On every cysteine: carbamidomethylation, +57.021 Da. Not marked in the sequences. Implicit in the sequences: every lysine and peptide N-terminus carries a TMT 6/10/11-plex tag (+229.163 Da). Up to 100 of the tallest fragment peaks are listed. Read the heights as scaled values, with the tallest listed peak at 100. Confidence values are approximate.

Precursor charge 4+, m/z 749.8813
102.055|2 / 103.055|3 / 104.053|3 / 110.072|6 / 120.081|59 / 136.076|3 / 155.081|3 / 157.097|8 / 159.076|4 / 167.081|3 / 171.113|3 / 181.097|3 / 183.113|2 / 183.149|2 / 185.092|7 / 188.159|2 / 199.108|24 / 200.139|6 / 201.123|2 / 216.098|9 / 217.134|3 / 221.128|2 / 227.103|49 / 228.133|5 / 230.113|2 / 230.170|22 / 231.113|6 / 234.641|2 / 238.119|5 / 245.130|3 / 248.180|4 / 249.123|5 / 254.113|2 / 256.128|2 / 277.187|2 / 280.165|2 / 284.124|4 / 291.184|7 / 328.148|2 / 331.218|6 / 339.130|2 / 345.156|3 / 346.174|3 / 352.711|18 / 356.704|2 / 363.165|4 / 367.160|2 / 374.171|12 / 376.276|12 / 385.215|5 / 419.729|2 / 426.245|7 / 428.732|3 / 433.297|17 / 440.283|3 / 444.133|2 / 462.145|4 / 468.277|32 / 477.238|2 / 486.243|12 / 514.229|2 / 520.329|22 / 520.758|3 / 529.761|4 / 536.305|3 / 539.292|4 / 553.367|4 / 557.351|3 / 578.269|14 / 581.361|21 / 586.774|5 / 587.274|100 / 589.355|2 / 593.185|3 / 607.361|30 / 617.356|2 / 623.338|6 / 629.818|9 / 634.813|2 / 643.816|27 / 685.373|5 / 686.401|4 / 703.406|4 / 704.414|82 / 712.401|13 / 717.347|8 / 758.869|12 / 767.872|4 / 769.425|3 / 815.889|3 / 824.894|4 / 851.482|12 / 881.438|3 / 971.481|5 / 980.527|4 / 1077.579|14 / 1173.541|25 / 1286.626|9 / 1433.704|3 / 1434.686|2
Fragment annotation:
y1 +K	376.28
y2 +G	433.30
y3 +S	520.33
y4 +S	607.36
y5 +P	704.41
y5^2+	352.71
y6 +F	851.48
y6^2+	426.25
y7 +E	980.53
y8 +P	1077.58
y8^2+	539.29
b1 +T	331.22
b2 +H	468.28
b2^2+	234.64
b3 +I	581.36
b3^2+	291.18
b4 +M	712.40
b4^2+	356.70
b5 +G	769.43
b5^2+	385.22
b6^2+ +S	428.73
b7 +D	971.48
b7^2+	486.24
b8^2+ +S	529.76
b9 +D	1173.54
b9^2+	587.27
b10 +I	1286.63
b10^2+	643.82
b11 +F	1433.70
b11^2+	717.35
b12^2+ +T	767.87
b13^2+ +N	824.89
b14^2+ +I	881.44
y4-H2O	589.36
y5-H2O	686.40
b6-H2O^2+	419.73
b7-H2O^2+	477.24
b8-H2O^2+	520.76
b9-H2O^2+	578.27
b10-H2O^2+	634.81
b12-H2O^2+	758.87
b13-H2O^2+	815.89
a2	440.28
a3	553.37
PS-CO internal	157.10
GT internal	159.08
PS-H2O internal	167.08
IG internal	171.11
TP-H2O internal	181.10
PS internal	185.09
TP internal	199.11
NI-CO internal	200.14
TN internal	216.10
FT-CO internal	221.13
PE internal	227.10
NI internal	228.13
FT-H2O internal	231.11
GTP-H2O internal	238.12
IM internal	245.13
FT internal	249.12
GTP internal	256.13
TPE internal	328.15
FTN-H2O internal	345.16
FTN internal	363.17
PEF internal	374.17
immonium E	102.06
immonium M	104.05
immonium H	110.07
immonium F	120.08
intact tag	230.17
Best candidate: THIMGSDSDIFTNIGTPEFPSSGK
Reliability: 0.99
Modified residues: only the fixed ones
Formula: C126[13C]8H208N30[15N]2O43S
Theoretical neutral mass: 2995.5003 Da
Share of listed intensity explained: 90%
Bonds covered: 22 of 23
Neutral mass: 2995.496 Da

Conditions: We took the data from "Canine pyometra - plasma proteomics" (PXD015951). In terms of species, the sample is from Canis lupus familiaris. Conditions of this sample: material: blood plasma. The enzyme used for digestion was trypsin. Instrument: Q Exactive Plus.